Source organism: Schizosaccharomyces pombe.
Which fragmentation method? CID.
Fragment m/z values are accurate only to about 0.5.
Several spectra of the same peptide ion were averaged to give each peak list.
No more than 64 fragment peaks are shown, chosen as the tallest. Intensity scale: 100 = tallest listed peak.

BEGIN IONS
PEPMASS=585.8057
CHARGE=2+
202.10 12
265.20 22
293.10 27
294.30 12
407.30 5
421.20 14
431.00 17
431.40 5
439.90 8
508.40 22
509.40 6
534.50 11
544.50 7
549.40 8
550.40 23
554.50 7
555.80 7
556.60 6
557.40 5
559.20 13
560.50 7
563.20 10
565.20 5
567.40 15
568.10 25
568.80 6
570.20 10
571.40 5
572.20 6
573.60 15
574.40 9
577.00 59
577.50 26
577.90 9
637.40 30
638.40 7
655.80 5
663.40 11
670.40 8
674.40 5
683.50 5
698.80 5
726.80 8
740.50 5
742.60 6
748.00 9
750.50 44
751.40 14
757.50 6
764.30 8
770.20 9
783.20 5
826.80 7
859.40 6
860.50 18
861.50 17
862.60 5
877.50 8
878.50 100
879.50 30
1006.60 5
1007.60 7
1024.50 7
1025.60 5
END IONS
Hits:
- YEQLETLFK [secure]
Calculated monoisotopic mass: 1169.5968 Da; Intensity explained: 56%; Order not shown by the fragments: Y1-E2
Labelled peaks: 407.30 (y3) | 508.40 (y4) | 637.40 (y5) | 750.50 (y6) | 878.50 (y7) | 439.90 (y7 2+) | 293.10 (b2) | 421.20 (b3) | 663.40 (b5) | 764.30 (b6) | 877.50 (b7) | 1024.50 (b8) | 431.00 (y7-H2O 2+) | 859.40 (b7-H2O) | 1006.60 (b8-H2O) | 265.20 (a2) | 860.50 (b7-NH3 or y7-H2O) | 577.00 (precursor-H2O 2+) | 509.40 (y4 isotope) | 638.40 (y5 isotope) | 751.40 (y6 isotope) | 879.50 (y7 isotope) | 1025.60 (b8 isotope)